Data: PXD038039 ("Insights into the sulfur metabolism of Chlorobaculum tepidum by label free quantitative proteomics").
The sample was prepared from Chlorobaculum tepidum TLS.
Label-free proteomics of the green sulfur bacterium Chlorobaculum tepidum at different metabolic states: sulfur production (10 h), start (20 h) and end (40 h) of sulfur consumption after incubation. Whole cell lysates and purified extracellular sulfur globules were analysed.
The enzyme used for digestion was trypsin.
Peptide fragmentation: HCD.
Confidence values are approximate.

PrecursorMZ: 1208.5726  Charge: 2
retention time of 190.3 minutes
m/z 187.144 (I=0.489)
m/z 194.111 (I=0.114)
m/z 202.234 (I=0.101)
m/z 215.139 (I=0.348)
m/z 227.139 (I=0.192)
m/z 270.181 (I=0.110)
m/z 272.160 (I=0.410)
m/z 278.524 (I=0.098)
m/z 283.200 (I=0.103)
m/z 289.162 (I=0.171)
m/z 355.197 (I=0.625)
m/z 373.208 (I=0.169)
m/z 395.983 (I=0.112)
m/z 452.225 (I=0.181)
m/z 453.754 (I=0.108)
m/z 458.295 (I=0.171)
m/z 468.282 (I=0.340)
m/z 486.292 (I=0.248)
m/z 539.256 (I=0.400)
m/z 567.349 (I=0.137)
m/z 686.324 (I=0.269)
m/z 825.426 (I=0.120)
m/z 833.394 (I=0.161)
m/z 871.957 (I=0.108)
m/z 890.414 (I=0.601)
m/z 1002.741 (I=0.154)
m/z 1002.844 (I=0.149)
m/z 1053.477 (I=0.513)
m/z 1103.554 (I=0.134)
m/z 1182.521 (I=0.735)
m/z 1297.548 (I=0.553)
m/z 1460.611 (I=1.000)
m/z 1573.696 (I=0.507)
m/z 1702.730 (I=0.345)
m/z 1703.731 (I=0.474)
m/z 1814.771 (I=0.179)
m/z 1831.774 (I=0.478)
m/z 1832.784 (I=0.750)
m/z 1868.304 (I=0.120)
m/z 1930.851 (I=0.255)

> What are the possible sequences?
* TLTGLVEELYDEYGFFSYNR, probability 0.98

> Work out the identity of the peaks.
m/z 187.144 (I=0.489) a2
m/z 194.111 (I=0.114) ?
m/z 202.234 (I=0.101) ?
m/z 215.139 (I=0.348) b2
m/z 227.139 (I=0.192) ?
m/z 270.181 (I=0.110) GLV internal
m/z 272.160 (I=0.410) LTG internal
m/z 278.524 (I=0.098) ?
m/z 283.200 (I=0.103) ?
m/z 289.162 (I=0.171) y2
m/z 355.197 (I=0.625) b4-H2O
m/z 373.208 (I=0.169) b4
m/z 395.983 (I=0.112) ?
m/z 452.225 (I=0.181) y3
m/z 453.754 (I=0.108) ?
m/z 458.295 (I=0.171) a5
m/z 468.282 (I=0.340) b5-H2O
m/z 486.292 (I=0.248) b5
m/z 539.256 (I=0.400) y4
m/z 567.349 (I=0.137) b6-H2O
m/z 686.324 (I=0.269) y5
m/z 825.426 (I=0.120) ?
m/z 833.394 (I=0.161) y6
m/z 871.957 (I=0.108) ?
m/z 890.414 (I=0.601) y7
m/z 1002.741 (I=0.154) ?
m/z 1002.844 (I=0.149) ?
m/z 1053.477 (I=0.513) y8
m/z 1103.554 (I=0.134) ?
m/z 1182.521 (I=0.735) y9
m/z 1297.548 (I=0.553) y10
m/z 1460.611 (I=1.000) y11
m/z 1573.696 (I=0.507) y12
m/z 1702.730 (I=0.345) y13
m/z 1703.731 (I=0.474) y13 M+1
m/z 1814.771 (I=0.179) ?
m/z 1831.774 (I=0.478) y14
m/z 1832.784 (I=0.750) y14 M+1
m/z 1868.304 (I=0.120) ?
m/z 1930.851 (I=0.255) y15

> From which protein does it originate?
Phosphoglucomutase/phosphomannomutase family protein (CT0279, Q8KFP3), residues 359 to 378.

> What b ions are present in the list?
b2, b4 and b5.

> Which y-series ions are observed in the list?
y2, y3, y4, y5, y6, y7, y8, y9, y10, y11, y12, y13, y14 and y15.

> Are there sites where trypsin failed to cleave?
No site was missed.